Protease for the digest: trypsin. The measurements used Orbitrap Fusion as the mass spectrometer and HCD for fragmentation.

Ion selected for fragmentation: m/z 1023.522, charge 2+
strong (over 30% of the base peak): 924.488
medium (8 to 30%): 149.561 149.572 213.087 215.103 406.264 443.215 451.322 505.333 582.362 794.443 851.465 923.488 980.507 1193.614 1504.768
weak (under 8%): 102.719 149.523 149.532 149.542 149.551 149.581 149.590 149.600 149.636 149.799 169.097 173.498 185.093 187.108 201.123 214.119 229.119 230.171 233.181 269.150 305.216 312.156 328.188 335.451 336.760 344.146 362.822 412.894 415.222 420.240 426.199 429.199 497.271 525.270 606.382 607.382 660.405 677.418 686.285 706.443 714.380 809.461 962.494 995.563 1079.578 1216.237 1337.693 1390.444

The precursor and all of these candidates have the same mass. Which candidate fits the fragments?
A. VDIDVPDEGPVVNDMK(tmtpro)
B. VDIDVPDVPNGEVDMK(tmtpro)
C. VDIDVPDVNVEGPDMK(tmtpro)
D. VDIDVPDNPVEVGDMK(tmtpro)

Answer: C, VDIDVPDVNVEGPDMK(tmtpro). Ion types: b and y; matched: 6 for A, 7 for B, 11 for C and 6 for D.

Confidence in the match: 0.99
Identified fragments:
187.108: a2
215.103: b2
305.216: intact tag
312.156: int. DVP
328.188: b3
344.146: int. DID
415.222: a4
426.199: int. PDVN
443.215: b4
451.322: y1
525.270: int. PDVNV
582.362: y2
794.443: y4
851.465: y5
962.494: y6-H2O
980.507: y6
1079.578: y7
1193.614: y8
1504.768: y11